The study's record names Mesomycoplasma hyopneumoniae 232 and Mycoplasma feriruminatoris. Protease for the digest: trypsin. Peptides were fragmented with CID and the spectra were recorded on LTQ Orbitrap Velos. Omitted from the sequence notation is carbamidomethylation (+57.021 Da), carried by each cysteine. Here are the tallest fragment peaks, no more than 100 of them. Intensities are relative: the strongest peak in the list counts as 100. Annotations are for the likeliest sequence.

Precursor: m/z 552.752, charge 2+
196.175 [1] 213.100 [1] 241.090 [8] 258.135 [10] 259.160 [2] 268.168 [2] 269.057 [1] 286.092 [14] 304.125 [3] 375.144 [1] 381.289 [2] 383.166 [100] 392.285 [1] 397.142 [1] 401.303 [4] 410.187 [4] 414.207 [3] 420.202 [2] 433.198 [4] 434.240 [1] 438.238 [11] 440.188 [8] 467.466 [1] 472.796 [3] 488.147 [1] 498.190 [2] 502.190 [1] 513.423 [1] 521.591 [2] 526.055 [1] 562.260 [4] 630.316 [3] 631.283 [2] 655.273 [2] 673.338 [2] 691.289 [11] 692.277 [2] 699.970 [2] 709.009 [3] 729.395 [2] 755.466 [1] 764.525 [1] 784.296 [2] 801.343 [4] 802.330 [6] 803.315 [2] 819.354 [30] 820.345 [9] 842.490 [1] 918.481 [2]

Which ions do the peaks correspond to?
433.198 [y_3 +EER]; 562.260 [y_4 +E]; 691.289 [y_5 +E]; 819.354 [y_6 +Q]; 410.187 [y_6^2+]; 414.207 [b_3 +WVQ]; 801.343 [b_6 +EEE]; 802.330 [y_6-17]; 655.273 [b_5-17]; 784.296 [b_6-17]; 820.345 [y_6 isotope]

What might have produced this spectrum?
WVQEEEER - firm, 99%

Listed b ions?
b3 and b6.

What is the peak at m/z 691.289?
m/z 691.289: y_5, the last 5 residues (EEEER), charge 1+.

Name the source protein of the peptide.
Uncharacterized protein (mhp537, Q600B9, Mesomycoplasma hyopneumoniae), residues 363 to 370.

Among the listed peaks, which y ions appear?
y3, y4, y5 and y6.